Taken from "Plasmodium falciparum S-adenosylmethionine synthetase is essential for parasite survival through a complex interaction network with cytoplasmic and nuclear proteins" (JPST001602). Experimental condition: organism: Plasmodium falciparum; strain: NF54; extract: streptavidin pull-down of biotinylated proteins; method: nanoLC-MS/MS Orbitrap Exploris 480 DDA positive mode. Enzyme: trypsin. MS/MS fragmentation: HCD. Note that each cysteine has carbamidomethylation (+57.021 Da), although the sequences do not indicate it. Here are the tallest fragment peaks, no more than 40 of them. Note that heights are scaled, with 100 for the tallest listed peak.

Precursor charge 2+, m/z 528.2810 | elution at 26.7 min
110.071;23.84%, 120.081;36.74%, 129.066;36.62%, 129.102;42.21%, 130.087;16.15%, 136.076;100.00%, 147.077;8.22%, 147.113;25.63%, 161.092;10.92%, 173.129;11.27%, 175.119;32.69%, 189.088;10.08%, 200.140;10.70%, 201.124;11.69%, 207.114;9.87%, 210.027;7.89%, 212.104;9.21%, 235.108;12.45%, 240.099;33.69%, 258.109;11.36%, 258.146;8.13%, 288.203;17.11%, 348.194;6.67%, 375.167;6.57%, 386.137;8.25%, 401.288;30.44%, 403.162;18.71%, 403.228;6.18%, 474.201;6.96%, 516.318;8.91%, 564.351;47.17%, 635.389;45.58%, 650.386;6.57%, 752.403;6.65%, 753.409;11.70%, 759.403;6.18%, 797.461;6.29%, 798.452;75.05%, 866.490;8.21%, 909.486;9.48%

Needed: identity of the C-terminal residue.
Arginine, written R.

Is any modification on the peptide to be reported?
No, nothing to report.

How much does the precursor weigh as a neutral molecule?
A neutral mass of 1054.547 Da follows from (m/z − 1.00728) × 2.

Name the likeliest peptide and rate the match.
EQYAYLIR
Confidence: 0.99

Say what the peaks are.
immonium Y at 136.076; y1 at 175.119; int YA-CO at 207.114; int YA at 235.108; b2-H2O at 240.099; b2 at 258.109; y2 at 288.203; int AYL at 348.194; y3 at 401.288; b3-H2O at 403.162; b4-H2O at 474.201; y4 at 564.351; y5 at 635.389; y6 at 798.452; y7-NH3 at 909.486

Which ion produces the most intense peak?
m/z 136.076 is due to immonium Y, that is, the immonium ion of tyrosine.

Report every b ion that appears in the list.
b2.

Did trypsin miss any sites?
None were missed.